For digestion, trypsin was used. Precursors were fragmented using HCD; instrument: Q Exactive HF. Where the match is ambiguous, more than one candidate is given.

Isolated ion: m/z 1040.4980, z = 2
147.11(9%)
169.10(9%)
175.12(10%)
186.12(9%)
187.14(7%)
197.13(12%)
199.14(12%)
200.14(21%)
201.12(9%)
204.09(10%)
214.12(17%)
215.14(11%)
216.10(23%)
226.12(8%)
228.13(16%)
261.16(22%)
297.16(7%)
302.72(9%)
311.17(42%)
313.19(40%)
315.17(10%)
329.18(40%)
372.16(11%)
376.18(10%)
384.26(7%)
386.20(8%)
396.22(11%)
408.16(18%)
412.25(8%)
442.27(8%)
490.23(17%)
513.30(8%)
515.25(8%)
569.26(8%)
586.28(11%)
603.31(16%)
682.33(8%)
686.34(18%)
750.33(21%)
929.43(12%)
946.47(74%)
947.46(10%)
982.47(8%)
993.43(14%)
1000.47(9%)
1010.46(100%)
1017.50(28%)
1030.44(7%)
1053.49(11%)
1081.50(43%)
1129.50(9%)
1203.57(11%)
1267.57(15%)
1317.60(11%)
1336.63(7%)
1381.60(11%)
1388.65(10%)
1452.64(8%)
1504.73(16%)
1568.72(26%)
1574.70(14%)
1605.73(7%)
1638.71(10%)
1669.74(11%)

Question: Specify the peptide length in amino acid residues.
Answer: Number of residues: 18.

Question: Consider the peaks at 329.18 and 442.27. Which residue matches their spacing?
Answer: Observed 113.09, residue mass 113.08, matched to leucine or isoleucine (L/I).

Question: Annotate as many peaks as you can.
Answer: 147.11 y1 +K, 261.16 y2 +N, 376.18 y3 +D, 490.23 y4 +N, 603.31 y5 +L, 1010.46 y8 +PYM[Oxidation], 1081.50 y9 +A, 1267.57 y10 +W, 1381.60 y11 +N, 1452.64 y12 +A, 1638.71 y14 +GE, 215.14 b2 +IT, 329.18 b3 +N, 442.27 b4 +L, 586.28 y5-NH3, 946.47 y8-CH4SO, 993.43 y8-NH3, 1017.50 y9-CH4SO, 197.13 b2-H2O, 311.17 b3-H2O, 682.33 b7-NH3, 982.47 b9-NH3, 1053.49 b10-NH3, 187.14 a2, 169.10 AP internal, 200.14 NL-CO internal, 216.10 TN internal, 228.13 NL internal, 372.16 ANW internal, 386.20 TNLG internal, 408.16 PYM[Oxidation] internal

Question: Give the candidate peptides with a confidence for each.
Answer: ITNLGEANWAPYM[Oxidation]LNDNK
Estimated confidence: 0.99
Apparently also in the isolation window: VVNVTPAAAEVSLM[Oxidation]EYDEK, 2+, precursor 1041.01. Ions: 199.14 b2, 313.19 b3, 412.25 b4, 513.30 b5, 1030.44 y8, 1129.50 y9, 1568.72 y14